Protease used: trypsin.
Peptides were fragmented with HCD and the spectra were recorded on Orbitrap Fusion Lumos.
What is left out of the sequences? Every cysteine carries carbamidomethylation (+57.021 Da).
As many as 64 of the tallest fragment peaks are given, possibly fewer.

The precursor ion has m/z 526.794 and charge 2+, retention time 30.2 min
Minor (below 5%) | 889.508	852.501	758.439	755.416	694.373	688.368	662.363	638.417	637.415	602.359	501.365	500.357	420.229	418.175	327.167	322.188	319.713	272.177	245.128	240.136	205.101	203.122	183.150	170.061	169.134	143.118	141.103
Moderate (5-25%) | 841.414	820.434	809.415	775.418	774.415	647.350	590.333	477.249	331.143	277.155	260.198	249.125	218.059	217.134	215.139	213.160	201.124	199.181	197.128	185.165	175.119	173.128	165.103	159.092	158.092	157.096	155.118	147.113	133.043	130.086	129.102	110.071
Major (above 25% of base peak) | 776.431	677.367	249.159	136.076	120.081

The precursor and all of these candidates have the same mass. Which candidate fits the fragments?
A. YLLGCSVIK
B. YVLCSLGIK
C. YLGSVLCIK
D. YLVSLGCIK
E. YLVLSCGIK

D = YLVSLGCIK.

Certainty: 99%
Interpreted peaks:
ion	m/z
immonium Y	136.076
a(2)	249.159
y(7)	776.431
y(6)	677.367
b(2)	277.155
y(4)	477.249
y(1)-H2O	129.102
y(1)	147.113
LV-CO internal	185.165
y(5)	590.333
SL internal	201.124
y(2)	260.198
y(1)-NH3	130.086
GC internal	218.059
LV internal	213.160
immonium C(cam)	133.043
LGC internal	331.143
SL-CO internal	173.128
y(3)	420.229
SLGC internal	418.175
y(8)	889.508